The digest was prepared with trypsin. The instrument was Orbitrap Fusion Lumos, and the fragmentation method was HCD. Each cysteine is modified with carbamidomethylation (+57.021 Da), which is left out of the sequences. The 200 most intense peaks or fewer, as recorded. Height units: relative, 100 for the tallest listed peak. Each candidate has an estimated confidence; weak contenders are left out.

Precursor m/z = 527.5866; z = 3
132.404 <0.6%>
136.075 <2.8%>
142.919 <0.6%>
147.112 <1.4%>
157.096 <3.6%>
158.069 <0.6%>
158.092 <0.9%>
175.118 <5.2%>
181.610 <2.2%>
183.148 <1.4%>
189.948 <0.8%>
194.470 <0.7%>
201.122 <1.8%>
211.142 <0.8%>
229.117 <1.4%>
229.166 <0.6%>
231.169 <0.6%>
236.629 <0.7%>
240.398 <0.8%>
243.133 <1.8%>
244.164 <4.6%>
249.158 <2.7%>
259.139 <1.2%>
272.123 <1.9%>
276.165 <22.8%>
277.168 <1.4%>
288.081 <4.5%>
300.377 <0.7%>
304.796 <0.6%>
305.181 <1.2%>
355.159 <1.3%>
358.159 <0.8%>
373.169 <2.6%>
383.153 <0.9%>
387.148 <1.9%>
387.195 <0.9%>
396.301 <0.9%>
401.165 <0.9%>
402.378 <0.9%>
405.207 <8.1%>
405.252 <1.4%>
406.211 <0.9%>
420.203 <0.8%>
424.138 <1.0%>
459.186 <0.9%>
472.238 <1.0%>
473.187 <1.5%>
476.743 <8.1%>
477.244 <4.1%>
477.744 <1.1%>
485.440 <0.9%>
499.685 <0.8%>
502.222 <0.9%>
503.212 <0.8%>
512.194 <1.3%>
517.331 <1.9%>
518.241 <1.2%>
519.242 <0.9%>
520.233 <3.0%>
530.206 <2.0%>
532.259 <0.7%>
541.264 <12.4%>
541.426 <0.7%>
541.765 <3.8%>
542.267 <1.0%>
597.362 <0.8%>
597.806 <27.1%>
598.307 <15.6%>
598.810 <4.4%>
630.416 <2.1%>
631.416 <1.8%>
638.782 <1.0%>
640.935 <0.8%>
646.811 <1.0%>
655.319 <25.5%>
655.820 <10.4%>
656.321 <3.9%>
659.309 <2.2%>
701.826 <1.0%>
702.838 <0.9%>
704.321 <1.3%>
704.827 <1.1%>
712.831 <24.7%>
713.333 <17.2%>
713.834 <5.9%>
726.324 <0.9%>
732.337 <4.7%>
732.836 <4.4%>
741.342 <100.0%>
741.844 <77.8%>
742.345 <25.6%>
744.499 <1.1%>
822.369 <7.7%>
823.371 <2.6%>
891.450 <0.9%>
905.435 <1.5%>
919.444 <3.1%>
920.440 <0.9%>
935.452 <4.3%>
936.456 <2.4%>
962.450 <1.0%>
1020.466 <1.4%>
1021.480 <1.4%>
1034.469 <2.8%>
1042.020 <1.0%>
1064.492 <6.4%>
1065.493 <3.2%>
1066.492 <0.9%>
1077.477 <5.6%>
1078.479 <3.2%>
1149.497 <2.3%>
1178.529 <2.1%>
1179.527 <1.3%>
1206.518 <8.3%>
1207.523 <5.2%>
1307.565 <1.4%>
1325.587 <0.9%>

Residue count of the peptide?
Its length is 13 residues.

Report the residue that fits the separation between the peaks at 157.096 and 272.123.
A gap of 115.027 fits aspartate (D), residue mass 115.027.

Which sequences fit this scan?
* VGDDIEIYRDETR - 0.99

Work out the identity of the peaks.
136.075  Imm-Y
157.096  b2
158.092  y1-NH3
175.118  y1
201.122  internal-DI-CO
229.117  internal-DI
243.133  internal-IE
259.139  y2-NH3
272.123  b3
276.165  y2
277.168  y2+i
288.081  internal-GDD
358.159  internal-DIE
387.148  b4
387.195  y3-H2O
401.165  internal-GDDI
405.207  y3
406.211  y3+i
420.203  y6^2
473.187  internal-DDIE
476.743  y7^2
477.244  y7^2+i
477.744  y7^2+2i
502.222  y4-H2O
520.233  y4
532.259  y8-H2O^2
541.264  y8^2
541.765  y8^2+i
542.267  y8^2+2i
597.806  y9^2
598.307  y9^2+i
598.810  y9^2+2i
646.811  y10-NH3^2
655.319  y10^2
655.820  y10^2+i
656.321  y10^2+2i
659.309  y5-NH3
704.321  y11-NH3^2
704.827  y11-NH3^2+i
712.831  y11^2
713.333  y11^2+i
713.834  y11^2+2i
732.337  y12-H2O^2
732.836  y12-H2O^2+i
741.342  y12^2
741.844  y12^2+i
742.345  y12^2+2i
822.369  y6-NH3
823.371  y6-NH3+i
935.452  y7-NH3
936.456  y7-NH3+i
1064.492  y8-NH3
1065.493  y8-NH3+i
1066.492  y8-NH3+2i